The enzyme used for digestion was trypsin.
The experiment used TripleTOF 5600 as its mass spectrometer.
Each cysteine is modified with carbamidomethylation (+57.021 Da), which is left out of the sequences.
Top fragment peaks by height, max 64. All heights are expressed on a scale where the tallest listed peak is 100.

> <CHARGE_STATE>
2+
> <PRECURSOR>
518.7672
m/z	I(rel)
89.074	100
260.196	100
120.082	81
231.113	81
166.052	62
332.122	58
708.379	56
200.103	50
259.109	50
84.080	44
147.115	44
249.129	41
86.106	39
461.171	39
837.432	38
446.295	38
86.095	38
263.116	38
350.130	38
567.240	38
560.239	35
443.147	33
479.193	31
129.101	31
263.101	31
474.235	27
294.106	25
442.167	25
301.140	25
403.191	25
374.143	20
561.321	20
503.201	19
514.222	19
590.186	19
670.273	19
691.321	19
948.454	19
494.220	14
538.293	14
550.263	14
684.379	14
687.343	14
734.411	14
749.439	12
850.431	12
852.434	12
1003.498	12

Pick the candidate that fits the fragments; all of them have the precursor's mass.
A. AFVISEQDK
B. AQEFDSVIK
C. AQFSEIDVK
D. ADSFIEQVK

Best fit: B
Number of matched b and y ions: 1 for A, 7 for B, 3 for C and 1 for D.

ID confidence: 0.99
Assigned peaks:
- 84.080: immonium K-NH3
- 86.095: immonium L/I
- 120.082: immonium F
- 129.101: y1-H2O
- 147.115: y1
- 200.103: b2
- 260.196: y2
- 446.295: y4
- 561.321: y5
- 708.379: y6
- 837.432: y7
- 948.454: y8-NH3